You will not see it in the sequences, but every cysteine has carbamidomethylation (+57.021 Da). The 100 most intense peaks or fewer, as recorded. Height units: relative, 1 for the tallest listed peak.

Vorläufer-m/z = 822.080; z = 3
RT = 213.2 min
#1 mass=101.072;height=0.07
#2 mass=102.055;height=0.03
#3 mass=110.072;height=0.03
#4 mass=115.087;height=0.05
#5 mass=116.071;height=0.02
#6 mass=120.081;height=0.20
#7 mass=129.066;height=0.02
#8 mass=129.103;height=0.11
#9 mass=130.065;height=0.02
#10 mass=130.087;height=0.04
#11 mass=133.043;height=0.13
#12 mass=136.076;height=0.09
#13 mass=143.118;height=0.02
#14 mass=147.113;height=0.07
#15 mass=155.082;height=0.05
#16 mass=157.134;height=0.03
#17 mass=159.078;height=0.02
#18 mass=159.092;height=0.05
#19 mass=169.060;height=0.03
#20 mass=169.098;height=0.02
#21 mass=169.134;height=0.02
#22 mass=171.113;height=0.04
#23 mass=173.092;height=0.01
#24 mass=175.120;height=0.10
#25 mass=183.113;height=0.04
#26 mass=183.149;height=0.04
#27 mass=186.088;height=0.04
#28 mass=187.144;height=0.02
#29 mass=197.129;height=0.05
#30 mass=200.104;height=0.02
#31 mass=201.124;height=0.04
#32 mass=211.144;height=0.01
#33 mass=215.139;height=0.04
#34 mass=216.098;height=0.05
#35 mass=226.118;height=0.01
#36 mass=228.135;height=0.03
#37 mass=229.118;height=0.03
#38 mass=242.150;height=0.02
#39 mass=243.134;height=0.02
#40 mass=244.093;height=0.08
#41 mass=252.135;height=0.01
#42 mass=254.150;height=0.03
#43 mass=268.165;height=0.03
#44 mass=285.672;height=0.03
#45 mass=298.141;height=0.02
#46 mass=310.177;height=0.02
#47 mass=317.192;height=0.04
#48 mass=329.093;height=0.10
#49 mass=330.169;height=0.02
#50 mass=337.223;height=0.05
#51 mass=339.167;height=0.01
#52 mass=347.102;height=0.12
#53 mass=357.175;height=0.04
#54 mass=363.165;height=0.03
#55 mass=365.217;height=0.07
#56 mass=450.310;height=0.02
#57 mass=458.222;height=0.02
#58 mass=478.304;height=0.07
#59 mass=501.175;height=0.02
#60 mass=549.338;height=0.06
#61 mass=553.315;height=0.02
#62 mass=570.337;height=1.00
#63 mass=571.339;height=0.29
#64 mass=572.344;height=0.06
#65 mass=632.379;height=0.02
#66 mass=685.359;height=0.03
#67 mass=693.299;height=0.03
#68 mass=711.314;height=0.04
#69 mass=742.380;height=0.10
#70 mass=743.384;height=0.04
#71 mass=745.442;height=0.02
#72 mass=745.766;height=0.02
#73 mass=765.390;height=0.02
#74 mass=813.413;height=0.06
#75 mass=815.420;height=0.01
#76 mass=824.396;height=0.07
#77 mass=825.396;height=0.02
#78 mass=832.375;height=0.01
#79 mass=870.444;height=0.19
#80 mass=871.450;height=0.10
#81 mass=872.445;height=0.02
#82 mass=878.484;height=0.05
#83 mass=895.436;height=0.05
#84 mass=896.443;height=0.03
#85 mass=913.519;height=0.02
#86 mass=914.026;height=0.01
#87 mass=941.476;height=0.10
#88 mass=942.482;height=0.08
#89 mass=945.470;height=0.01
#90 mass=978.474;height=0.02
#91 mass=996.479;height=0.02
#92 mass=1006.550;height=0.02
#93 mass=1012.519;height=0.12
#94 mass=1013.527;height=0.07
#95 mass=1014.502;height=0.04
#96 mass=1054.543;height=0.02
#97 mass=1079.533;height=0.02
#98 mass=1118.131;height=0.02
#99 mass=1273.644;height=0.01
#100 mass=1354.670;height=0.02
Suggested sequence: EGCPGPLLATLDQVAAGAGDPGVAAR isolated at M+1
Reliability: 90%
Molecular formula: C104H171N31O36S
Calculated mass: 2462.2224 Da
Source protein: L-fucose kinase (FCSK, Q8N0W3)
Species: Homo sapiens
Order not fixed by the main ion series: E1-C3, P4-G5, P6-L7, D12-V14, P21-V23
Assignments: Q immonium = 101.07; a1 = 102.06; internal AG = 129.07; C(cam) immonium = 133.04; internal VA-CO = 143.12; internal PG = 155.08; a2 = 159.08; b2-H2O = 169.06; internal VA = 171.11; internal AT = 173.09; y1 = 175.12; internal PL-CO = 183.15; internal GAG = 186.09; internal TL-CO = 187.14; internal TL-H2O = 197.13; internal AAG = 200.10; internal LD-CO = 201.12; internal PL = 211.14; internal TL = 215.14; internal DQ-CO = 216.10; internal QV = 228.14; internal LD = 229.12; internal VAA = 242.15; internal DQ = 244.09; internal PGP = 252.14; internal PGV = 254.15; internal GPL = 268.17; y6++ = 285.67; y3 = 317.19; b3-H2O = 329.09; b3 = 347.10; internal LDQ = 357.18; internal PGPL = 365.22; internal TLDQ = 458.22; internal PGPLL = 478.30; b5 = 501.18; internal PGPLLA = 549.34; y6-NH3 = 553.32; y6 = 570.34; y6 13C = 571.34; y6 13C2 = 572.34; y7 = 685.36; b7-H2O = 693.30; b7 = 711.31; y8 = 742.38; y8 13C = 743.38; y9 = 813.41; b8 = 824.40; b8 13C = 825.40; y10 = 870.44; y10 13C = 871.45; b9 = 895.44; b9 13C = 896.44; y11 = 941.48; y11 13C = 942.48; b10-H2O = 978.47; b10 = 996.48; y12 = 1012.52; y12 13C = 1013.53; y15 = 1354.67

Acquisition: Derived from Homo sapiens. Recorded for this sample: material: peripheral blood mononuclear cells; treatment: untreated control; extract: cytoplasmic proteins; method: LC-MS/MS, Q Exactive. The protease used was trypsin. How were the ions fragmented? By HCD.